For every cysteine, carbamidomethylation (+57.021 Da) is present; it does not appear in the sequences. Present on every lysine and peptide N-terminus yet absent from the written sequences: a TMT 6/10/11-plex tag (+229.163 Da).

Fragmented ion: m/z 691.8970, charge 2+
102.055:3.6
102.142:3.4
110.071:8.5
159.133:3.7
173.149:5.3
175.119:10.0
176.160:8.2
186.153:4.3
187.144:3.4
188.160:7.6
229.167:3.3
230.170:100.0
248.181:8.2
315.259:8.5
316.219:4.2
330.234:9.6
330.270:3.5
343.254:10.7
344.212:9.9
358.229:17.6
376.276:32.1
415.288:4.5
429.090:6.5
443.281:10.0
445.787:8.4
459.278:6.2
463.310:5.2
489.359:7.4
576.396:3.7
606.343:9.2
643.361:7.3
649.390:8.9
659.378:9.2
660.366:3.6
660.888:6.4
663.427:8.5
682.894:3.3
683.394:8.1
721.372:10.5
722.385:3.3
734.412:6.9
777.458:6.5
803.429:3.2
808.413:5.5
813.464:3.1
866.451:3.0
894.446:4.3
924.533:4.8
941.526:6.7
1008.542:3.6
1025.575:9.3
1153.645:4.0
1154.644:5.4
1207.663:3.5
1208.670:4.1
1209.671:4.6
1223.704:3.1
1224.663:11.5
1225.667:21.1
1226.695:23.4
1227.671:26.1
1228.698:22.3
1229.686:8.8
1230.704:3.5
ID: QTFQCLK [99%]
Elemental formula: C56[13C]8H105N13[15N]2O16S | Monoisotopic mass: 1381.7794 Da | Matched intensity: 40% | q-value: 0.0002 | Protein match: Leucine--tRNA ligase, cytoplasmic (Lars1, Q5PPJ6) | Position in protein: 544-550 | Species: Rattus norvegicus | Order not fixed by the main ion series: none
Assignments: tag ion at 230.170; y1 at 376.276; b1 at 358.229; a1 at 330.234; y6 at 1025.575; b3 at 606.343; y3 at 649.390; parent-NH3++ at 683.394; y2 at 489.359; b4 at 734.412; y4 at 777.458; b2 at 459.278; y5 at 924.533; b5 at 894.446; y6-NH3 at 1008.542; parent-H2O++ at 682.894

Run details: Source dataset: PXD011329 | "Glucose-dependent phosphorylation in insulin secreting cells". Species: Rattus norvegicus. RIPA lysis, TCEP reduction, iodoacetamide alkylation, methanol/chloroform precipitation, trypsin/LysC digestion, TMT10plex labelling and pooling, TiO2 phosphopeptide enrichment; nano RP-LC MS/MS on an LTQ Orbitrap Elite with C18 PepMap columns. The sample: strain: INS-1E; material: cell lysate; medium: Krebs-Ringer bicarbonate HEPES buffer; multiplexed conditions: high glucose 16.7 mM and low glucose 2.5 mM at 5, 30 and 60 min. The protease here was trypsin. Instrument used: LTQ Orbitrap Elite.